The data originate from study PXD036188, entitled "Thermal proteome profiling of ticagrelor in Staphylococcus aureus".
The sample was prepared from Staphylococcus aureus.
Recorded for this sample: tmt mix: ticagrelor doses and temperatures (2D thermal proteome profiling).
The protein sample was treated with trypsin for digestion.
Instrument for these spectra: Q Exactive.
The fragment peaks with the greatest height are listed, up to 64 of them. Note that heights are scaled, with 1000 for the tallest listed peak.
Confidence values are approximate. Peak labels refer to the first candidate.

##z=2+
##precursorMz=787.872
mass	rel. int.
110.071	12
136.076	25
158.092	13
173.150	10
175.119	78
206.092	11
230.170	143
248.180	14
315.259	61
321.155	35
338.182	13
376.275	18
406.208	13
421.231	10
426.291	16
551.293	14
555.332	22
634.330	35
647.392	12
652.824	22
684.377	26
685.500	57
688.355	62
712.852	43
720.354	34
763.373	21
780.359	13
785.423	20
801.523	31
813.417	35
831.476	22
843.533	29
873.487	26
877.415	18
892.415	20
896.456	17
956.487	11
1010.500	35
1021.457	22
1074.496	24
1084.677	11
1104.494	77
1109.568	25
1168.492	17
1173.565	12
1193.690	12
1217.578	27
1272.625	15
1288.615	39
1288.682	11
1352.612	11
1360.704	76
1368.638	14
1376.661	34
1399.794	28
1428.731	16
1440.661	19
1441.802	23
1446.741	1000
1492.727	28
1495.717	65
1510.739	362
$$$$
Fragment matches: 230.17 (whole tag), 175.12 (y1), 315.26 (a1), 321.16 (y2-NH3), 634.33 (y5-CH4SO), 813.42 (b5-CH4SO), 684.38 (b4-CH4SO), 136.08 (Y immonium), 1074.50 (b7-CH4SO), 1021.46 (y8-CH4SO), 555.33 (b3-CH4SO), 763.37 (y6-CH4SO), 892.42 (y7-CH4SO), 877.42 (b5), 1168.49 (y9-CH4SO), 426.29 (b2-CH4SO), 551.29 (y4), 338.18 (y2), 158.09 (y1-NH3), 1173.57 (b8-CH4SO)
Sequence: [TMT6plex]-LM[Oxidation]EEEM[Oxidation]NVYR
Certainty: highly likely
Competing matches: nothing close
Monoisotopic mass: 1573.7319 Da
Share of listed intensity explained: 21%
Cleavages seen: 4 of 9
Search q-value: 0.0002
Neutral mass: 1573.729 Da
Order not shown by the fragments: L1-E5, N7-V8